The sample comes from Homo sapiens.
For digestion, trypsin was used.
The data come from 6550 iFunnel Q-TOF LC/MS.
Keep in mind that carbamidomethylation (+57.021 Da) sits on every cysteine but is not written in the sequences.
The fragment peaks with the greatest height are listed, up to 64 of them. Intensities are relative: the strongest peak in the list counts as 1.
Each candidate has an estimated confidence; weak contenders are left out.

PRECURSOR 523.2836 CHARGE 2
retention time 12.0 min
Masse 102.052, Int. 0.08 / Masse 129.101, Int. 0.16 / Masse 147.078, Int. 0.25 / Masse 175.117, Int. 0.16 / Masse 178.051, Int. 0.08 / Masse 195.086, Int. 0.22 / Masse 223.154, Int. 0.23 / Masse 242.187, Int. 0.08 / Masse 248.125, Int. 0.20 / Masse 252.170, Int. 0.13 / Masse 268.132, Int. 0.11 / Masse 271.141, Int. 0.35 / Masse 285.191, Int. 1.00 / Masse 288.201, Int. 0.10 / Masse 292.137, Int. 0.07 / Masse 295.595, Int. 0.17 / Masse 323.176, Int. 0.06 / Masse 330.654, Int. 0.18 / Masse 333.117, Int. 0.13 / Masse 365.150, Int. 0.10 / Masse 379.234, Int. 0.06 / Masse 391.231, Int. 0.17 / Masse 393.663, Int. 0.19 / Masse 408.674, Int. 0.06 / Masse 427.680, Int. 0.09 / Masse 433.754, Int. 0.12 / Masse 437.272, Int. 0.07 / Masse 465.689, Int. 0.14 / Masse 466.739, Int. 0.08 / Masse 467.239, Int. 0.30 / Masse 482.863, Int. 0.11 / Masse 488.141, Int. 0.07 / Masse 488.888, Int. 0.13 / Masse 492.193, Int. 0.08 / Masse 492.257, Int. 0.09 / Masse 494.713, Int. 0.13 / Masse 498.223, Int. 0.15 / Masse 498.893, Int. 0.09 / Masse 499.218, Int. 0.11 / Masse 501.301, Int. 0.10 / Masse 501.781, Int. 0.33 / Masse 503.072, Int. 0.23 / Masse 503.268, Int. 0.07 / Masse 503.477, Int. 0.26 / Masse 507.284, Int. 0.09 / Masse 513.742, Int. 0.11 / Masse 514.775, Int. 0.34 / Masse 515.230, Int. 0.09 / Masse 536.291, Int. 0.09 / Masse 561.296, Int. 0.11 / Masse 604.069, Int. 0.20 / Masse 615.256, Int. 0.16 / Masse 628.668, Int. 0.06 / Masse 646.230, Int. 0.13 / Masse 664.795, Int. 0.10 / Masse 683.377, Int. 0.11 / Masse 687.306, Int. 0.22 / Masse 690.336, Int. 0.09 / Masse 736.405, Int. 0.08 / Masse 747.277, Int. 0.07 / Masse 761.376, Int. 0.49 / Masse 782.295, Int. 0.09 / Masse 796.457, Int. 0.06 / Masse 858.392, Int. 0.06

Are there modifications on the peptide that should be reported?
Yes, the following: carbamylation on K2.

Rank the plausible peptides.
LK[Carbamyl]AEGSEIR - 0.85 or something unlisted - 0.15

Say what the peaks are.
b2 285.191
y7 761.376
p-NH3++ 514.775
y1 175.117
y5 561.296
y2 288.201
y6 690.336
y8++ 466.739

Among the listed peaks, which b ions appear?
b2.

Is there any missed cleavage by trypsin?
It has none.